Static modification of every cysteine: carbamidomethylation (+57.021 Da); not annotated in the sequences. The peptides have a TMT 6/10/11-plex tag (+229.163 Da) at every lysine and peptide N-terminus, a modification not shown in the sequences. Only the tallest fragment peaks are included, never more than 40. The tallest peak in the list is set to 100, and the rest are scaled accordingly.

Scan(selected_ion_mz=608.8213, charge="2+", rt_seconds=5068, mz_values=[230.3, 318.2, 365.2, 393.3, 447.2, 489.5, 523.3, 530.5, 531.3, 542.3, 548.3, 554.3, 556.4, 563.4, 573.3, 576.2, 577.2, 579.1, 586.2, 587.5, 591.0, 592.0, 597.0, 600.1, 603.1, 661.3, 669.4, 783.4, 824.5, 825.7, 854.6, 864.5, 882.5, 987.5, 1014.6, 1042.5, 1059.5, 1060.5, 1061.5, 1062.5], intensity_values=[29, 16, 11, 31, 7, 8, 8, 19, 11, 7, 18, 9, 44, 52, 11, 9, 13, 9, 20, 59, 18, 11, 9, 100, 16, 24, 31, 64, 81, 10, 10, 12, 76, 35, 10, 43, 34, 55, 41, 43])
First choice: YYLNVCR (near certain)
Molecular formula: C52[13C]4H86N13[15N]O14S
Calculated mass: 1215.6273 Da
Precursor mass error: +0.6 ppm
Explained intensity: 51%
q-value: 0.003
Observed mass: 1215.628 Da
Order not fixed by the main ion series: none
Peak identities: 318.2 y2-NH3 | 365.2 a1 | 393.3 b1 | 548.3 y4 | 556.4 b2 | 600.1 p-H2O^2 | 661.3 y5 | 669.4 b3 | 783.4 b4 | 824.5 y6 | 854.6 a5 | 864.5 b5-H2O | 882.5 b5 | 1014.6 a6 | 1042.5 b6

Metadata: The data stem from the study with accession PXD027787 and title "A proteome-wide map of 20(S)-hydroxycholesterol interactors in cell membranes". Origin (species): Mus musculus. The sample: strain: NIH3T3; material: cell lysate; extract: biotinylated 20(S)-hydroxycholesterol probe pulldown; method: TMT6plex labelling, real-time search. The peptides result from digestion with trypsin. Acquired with CID fragmentation. MS2 resolution: low (0.5 m/z tolerance).